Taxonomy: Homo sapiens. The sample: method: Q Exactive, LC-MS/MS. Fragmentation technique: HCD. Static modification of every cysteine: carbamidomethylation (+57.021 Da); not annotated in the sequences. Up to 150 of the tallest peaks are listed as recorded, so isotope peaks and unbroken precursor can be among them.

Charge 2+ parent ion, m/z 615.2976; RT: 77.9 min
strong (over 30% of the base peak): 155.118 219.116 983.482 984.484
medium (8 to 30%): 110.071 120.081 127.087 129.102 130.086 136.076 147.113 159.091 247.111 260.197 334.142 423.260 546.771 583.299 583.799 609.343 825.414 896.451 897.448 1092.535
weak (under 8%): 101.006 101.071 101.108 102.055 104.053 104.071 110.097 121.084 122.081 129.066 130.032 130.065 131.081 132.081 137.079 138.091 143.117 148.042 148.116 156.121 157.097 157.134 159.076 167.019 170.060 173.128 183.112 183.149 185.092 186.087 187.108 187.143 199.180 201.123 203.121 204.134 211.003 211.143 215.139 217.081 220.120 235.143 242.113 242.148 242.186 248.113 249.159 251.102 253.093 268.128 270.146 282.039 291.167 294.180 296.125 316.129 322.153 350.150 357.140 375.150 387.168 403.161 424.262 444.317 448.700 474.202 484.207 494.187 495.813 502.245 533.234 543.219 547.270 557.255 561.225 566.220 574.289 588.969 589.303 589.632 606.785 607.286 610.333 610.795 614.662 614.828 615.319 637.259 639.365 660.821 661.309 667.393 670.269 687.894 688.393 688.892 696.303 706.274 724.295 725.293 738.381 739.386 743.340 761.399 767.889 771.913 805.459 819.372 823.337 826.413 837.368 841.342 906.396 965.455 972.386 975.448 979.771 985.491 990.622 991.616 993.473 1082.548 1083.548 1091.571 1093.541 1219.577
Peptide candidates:
#1 M(+15.99)VSASEWYLK	99%
Modifications: oxidation on M1
Precursor error: +0.7 ppm
Explained intensity: 62%
Protein match: 4-hydroxyphenylpyruvate dioxygenase (HPD, P32754)
Neutral mass: 1228.581 Da
Annotated peaks:
- 147.113: y1
- 260.197: y2
- 423.260: y3
- 609.343: y4
- 738.381: y5
- 825.414: y6
- 896.451: y7
- 983.482: y8
- 1082.548: y9
- 247.111: b2
- 334.142: b3
- 129.102: y1-H2O
- 130.086: y1-NH3
- 242.186: y2-H2O
- 183.112: b2-CH4SO
- 270.146: b3-CH4SO
- 316.129: b3-H2O
- 387.168: b4-H2O
- 474.202: b5-H2O
- 557.255: b6-CH4SO
- 743.340: b7-CH4SO
- 906.396: b8-CH4SO
- 219.116: a2
- 583.299: prec-CH4SO²⁺
- 606.785: prec-NH3²⁺
- 131.081: internal-SA-CO
- 159.076: internal-SA
- 187.108: internal-VS
- 217.081: internal-SE
- 322.153: internal-WY-CO
- 350.150: internal-WY
- 375.150: internal-SASE
- 403.161: internal-SEW
- 566.220: internal-SEWY
- 101.108: K immonium
- 102.055: E immonium
- 104.053: M immonium
- 136.076: Y immonium
- 159.091: W immonium
- 137.079: Y immonium isotope
- 148.116: y1 isotope
- 220.120: a2 isotope
- 248.113: b2 isotope
- 424.262: y3 isotope
- 583.799: prec-CH4SO²⁺ isotope
- 607.286: prec-NH3²⁺ isotope
- 739.386: y5 isotope
- 826.413: y6 isotope
- 897.448: y7 isotope
- 984.484: y8 isotope
- 985.491: y8 2nd isotope
- 1083.548: y9 isotope